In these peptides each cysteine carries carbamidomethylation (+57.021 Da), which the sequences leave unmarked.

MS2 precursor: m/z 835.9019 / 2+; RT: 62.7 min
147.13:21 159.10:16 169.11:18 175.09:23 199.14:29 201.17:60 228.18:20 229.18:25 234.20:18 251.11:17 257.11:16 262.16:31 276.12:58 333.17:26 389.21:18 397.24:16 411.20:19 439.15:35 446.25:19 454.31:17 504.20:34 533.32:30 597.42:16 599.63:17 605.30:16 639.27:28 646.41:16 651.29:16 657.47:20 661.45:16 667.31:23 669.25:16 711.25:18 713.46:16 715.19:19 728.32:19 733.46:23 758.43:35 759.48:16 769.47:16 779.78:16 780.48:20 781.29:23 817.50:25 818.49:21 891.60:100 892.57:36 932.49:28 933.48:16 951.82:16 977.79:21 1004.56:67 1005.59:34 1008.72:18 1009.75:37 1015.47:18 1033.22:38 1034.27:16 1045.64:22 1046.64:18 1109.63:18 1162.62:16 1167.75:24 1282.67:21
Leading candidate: DICDYLGTSLSLDAK 99%
Precursor error: +1.4 ppm; Intensity explained: 41%; Backbone bonds with an ion: 10 of 14; Protein: Mitochondrial processing peptidase alpha subunit, putative (Tb11.02.1480, Q386B6); Residues: 448-462; Species: Trypanosoma brucei; Observed mass: 1669.789 Da
Ion assignments:
147.13 → y1
201.17 → a2
229.18 → b2
333.17 → y3
389.21 → b3
446.25 → y4 or y9(2+)
504.20 → b4
533.32 → y5
639.27 → a5
646.41 → y6
667.31 → b5
733.46 → y7
780.48 → b6
817.50 → y8-17
891.60 → y9
892.57 → y9 iso1
1004.56 → y10
1005.59 → y10 iso1
1167.75 → y11
1282.67 → y12

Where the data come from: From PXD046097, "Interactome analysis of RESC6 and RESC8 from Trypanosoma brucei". The sample derives from Trypanosoma brucei. Experimental condition: strain: procyclic form 29-13; material: mitochondrial extract; extract: streptavidin pulldown of biotinylated proteins; genotype: RESC6-TurboID, RESC14 RNAi. Proteins were digested with trypsin. Instrument: Orbitrap Fusion Lumos, HCD. The fragment scans are low resolution (about ±0.5 m/z).